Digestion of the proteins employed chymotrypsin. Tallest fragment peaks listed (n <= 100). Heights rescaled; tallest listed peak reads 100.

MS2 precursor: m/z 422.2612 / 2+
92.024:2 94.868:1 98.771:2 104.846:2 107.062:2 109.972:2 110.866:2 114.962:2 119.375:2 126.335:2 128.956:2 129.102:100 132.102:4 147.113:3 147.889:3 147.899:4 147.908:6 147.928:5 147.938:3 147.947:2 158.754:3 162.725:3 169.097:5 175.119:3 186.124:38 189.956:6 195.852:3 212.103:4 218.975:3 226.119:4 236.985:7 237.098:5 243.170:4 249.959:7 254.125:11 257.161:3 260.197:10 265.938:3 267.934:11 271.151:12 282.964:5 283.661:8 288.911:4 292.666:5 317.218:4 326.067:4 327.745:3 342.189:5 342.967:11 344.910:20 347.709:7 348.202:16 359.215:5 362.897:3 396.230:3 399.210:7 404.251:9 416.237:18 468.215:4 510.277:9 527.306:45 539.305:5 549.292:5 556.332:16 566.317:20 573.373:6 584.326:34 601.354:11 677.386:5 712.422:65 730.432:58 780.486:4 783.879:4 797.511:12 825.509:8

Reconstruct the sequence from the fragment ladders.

Precursor m/z 422.2612 at 2+ works out to 842.508 Da neutral mass.

Start at 19.018 (water plus a proton) and follow the y series from the C-terminus:
y1 132.102: +113.084 = L/I
y2 260.197: +128.095 = K
y3 317.218: +57.021 = G
y 573.373: +256.155 = maybe K + Q; order not shown
Remaining mass between the last y ion and MH+: 270.14 = maybe N + R; order not shown

b ladder as read from the N-terminus, with a proton (1.007) as the base:
b2 271.151: +270.144 = maybe N + R; order not shown
b3 342.189: +71.038 = A
b4 399.210: +57.021 = G
b5 527.306: +128.096 = K
b6 584.326: +57.020 = G
b7 712.422: +128.096 = K
Final b -> MH+ less water: 113.08 = L/I

Partial sequence: <270.144>AGKGKL. L = Leu or Ile.

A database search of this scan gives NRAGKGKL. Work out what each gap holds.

Gap 270.144 -> NR (270.144)
Whole peptide: calculated 842.509 Da, measured 842.508.

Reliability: 99%
Peak identities: b(7) at 712.42 | b(5) at 527.31 | b(6) at 584.33 | b(6)-18 at 566.32 | b(7)-17^2 at 348.20 | a(6) at 556.33 | b(2) at 271.15 | b(2)-17 at 254.13 | y(2) at 260.20 | b(5)-17 at 510.28 | b(6)-18^2 at 283.66 | b(7)-18^2 at 347.71 | b(4) at 399.21 | y(6) at 573.37 | b(6)^2 at 292.67 | b(3) at 342.19 | y(1) at 132.10 | y(2)-17 at 243.17 | y(3) at 317.22 | internal-AGK at 257.16